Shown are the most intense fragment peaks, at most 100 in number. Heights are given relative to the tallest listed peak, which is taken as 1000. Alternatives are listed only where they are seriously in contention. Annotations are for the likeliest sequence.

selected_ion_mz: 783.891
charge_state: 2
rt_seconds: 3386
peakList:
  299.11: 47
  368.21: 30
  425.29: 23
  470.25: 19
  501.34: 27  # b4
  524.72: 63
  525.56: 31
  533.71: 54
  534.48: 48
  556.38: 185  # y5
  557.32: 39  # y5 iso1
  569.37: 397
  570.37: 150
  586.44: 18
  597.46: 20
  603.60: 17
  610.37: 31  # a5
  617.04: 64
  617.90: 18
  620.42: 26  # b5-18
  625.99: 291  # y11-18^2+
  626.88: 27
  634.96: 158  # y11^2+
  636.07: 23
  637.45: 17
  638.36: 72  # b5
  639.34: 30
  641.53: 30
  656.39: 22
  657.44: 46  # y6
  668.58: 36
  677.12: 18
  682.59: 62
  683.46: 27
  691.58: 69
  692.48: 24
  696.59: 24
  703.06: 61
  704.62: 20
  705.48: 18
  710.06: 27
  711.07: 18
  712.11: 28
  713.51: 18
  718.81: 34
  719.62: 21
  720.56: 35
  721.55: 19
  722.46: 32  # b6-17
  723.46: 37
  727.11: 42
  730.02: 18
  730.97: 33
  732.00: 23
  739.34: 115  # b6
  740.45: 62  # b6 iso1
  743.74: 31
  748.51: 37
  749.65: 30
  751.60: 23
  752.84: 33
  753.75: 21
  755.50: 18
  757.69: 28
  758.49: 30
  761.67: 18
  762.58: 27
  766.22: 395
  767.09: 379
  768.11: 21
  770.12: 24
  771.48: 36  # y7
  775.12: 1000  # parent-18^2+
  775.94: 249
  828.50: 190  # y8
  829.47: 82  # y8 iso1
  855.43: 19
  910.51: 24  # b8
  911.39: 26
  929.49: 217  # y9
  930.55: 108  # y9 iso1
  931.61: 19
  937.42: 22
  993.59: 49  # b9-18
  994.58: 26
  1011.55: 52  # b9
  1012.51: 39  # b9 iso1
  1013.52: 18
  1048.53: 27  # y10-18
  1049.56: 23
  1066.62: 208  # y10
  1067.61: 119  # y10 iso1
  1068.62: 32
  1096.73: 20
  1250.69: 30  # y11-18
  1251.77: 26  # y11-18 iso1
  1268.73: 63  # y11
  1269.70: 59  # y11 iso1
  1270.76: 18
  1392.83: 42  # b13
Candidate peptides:
* NALW[Oxidation]HTGNTPGQVR - 90%
Modified residues: oxidation on W4; Intensity explained: 50%; Cleavages seen: 8 of 13; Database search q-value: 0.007; Precursor neutral mass: 1565.767 Da

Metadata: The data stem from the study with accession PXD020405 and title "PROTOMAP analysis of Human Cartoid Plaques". Derived from Homo sapiens. The sample: material: carotid atherosclerotic plaque tissue; clinical group: carotid atherosclerosis; method: SDS-PAGE in-gel tryptic digest, label-free LC-MS/MS; fraction: gel band 2. Proteins were subjected to digestion with trypsin. The experiment used CID for fragmentation. Fragment m/z values are accurate only to about 0.5.